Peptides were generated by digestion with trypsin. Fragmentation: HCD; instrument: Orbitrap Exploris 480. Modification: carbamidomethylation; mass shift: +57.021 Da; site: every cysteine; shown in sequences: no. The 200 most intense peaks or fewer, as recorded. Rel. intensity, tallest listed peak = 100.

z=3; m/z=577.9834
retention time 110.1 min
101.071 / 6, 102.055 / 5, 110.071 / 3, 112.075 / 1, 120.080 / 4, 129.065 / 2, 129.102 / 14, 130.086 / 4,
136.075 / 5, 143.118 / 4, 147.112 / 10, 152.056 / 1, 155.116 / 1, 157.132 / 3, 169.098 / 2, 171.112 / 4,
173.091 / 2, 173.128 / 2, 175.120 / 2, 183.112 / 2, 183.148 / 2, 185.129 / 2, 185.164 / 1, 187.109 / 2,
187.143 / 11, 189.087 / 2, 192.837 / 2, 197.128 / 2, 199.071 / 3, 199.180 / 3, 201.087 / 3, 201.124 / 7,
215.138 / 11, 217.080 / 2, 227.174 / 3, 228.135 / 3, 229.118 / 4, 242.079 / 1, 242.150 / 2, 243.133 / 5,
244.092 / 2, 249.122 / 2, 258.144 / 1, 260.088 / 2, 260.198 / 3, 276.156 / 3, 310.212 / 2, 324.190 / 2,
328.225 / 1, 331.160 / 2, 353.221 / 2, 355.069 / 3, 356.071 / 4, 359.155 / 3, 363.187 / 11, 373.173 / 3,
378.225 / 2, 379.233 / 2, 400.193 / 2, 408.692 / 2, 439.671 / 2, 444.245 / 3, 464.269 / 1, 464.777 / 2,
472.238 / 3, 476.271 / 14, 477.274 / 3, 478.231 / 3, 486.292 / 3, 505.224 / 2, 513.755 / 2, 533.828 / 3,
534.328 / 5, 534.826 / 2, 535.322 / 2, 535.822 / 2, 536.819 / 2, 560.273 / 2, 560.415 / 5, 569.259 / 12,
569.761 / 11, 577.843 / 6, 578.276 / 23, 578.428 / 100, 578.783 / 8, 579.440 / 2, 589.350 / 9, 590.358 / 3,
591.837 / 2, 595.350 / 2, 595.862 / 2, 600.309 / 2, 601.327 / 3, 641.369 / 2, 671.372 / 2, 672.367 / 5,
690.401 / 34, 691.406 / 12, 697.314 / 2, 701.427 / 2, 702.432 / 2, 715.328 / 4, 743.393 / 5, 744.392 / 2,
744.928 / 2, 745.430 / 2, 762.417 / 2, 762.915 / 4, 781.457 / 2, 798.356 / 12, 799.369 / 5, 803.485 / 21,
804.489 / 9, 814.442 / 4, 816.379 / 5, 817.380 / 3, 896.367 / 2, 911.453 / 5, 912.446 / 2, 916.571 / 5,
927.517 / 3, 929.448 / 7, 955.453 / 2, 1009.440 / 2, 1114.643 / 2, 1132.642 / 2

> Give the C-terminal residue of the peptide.
Lysine, written K.

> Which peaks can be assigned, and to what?
147.112: y1; 276.156: y2; 363.187: y3; 476.271: y4; 589.350: y5; 690.401: y6; 803.485: y7; 916.571: y8; 1132.642: y10; 171.112: b2; 258.144: b3; 373.173: b4; 472.238: b5; 715.328: b7; 816.379: b8; 929.448: b9; 129.102: y1-H2O; 130.086: y1-NH3; 173.091: y3-H2O++; 1114.643: y10-H2O; 697.314: b7-H2O; 798.356: b8-H2O; 911.453: b9-H2O; 143.118: a2; 444.245: a5; 173.128: internal-LS-CO; 183.112: internal-LS-H2O; 187.143: internal-TL-CO; 189.087: internal-DT-CO; 197.128: internal-TL-H2O; 199.071: internal-DT-H2O; 199.180: internal-LI-CO; 201.124: internal-LS; 215.138: internal-TL; 217.080: internal-DT; 227.174: internal-LI; 228.135: internal-VQ; 244.092: internal-QD; 260.088: internal-GSD; 310.212: internal-TLI-H2O; 328.225: internal-TLI; 359.155: internal-GSDV; 101.071: immonium Q; 102.055: immonium E; 477.274: y4 13C; 590.358: y5 13C; 691.406: y6 13C; 804.489: y7 13C; 817.380: b8 13C

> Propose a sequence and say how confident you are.
* IGSDVQDTLITILSEK (confidence 0.99)

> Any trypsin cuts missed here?
It has none.